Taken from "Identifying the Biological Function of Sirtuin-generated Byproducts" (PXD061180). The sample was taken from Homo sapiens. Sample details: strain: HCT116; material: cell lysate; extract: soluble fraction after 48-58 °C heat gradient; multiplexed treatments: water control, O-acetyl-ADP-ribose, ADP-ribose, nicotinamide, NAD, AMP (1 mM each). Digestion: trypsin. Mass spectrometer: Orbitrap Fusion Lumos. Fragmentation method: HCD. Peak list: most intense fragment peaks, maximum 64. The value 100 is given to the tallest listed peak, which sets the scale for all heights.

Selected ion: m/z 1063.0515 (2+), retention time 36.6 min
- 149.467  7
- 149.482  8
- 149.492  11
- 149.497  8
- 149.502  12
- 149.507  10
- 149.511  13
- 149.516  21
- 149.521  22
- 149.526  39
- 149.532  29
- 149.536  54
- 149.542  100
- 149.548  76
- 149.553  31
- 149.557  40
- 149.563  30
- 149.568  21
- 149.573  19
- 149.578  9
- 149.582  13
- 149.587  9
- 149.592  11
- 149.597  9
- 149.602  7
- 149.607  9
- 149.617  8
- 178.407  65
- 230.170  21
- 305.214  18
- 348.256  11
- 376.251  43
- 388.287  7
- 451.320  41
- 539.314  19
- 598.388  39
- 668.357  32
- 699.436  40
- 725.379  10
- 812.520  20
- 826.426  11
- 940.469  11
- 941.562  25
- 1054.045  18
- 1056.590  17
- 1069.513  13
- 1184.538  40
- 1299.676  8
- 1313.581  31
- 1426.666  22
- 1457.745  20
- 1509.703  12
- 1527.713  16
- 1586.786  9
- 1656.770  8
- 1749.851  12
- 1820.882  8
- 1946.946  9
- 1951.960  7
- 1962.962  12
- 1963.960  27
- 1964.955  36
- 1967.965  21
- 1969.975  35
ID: (tmtpro)-AYEGTNEDELTFK(tmtpro) (99%)
Mods: a TMTpro tag on the N-terminus and a TMTpro tag on K13
Monoisotopic mass: 2124.0872 Da
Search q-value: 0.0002
Peak assignments: 376.251 b1; 451.320 y1; 699.436 y3; 1184.538 b8; 598.388 y2; 668.357 b3; 1313.581 b9; 941.562 y5; 1426.666 b10; 812.520 y4; 1457.745 y10; 539.314 b2; 1054.045 precursor-H2O^2; 305.214 tag ion; 1056.590 y6; 1527.713 b11; 1069.513 b7; 1749.851 y12; 1509.703 b11-H2O; 940.469 b6; 826.426 b5; 348.256 a1; 725.379 b4; 1586.786 y11; 1299.676 y8; 1656.770 b12-H2O